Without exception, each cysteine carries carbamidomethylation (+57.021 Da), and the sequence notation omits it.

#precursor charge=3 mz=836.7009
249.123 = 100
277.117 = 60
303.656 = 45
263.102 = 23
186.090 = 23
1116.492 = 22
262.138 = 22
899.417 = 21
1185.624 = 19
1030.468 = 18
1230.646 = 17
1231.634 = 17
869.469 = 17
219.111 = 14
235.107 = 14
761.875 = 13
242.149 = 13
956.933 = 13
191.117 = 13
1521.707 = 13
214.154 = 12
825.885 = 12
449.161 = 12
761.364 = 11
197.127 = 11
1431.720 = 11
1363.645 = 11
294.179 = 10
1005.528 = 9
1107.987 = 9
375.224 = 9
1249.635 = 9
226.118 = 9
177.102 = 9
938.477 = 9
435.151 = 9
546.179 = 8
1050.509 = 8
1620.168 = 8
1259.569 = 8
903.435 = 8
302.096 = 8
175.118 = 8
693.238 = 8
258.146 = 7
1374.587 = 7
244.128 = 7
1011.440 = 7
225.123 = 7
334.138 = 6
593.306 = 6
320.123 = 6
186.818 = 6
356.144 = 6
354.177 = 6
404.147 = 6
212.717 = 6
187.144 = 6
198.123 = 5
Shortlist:
#1 FEGDFDFESANAQFNREELDK, probability 0.99
Chemical formula: C110H154N28O40
Matched intensity: 51%
Source protein: Protein LSM14 homolog B (LSM14B, Q9BX40)
Residues: 249-269
Explained peaks:
249.12,a2
277.12,b2
263.10,internal DF
1116.49,y19 2+
262.14,y2
899.42,y15 2+
1030.47,y17 2+
235.11,internal DF-CO
956.93,y16 2+
1521.71,y13
825.89,y14 2+
449.16,b4
761.36,y13 2+
1363.65,y11
1107.99,y19-NH3 2+
375.22,y3
435.15,internal GDFD
1050.51,y8
302.10,internal EGD
244.13,y2-H2O
334.14,b3
320.12,internal GDF

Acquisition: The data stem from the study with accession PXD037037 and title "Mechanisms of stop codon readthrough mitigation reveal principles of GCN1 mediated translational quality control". The study covers Caenorhabditis elegans and Homo sapiens. Peptides were produced with trypsin as the protease. Spectra from Q Exactive HF, fragmentation method HCD.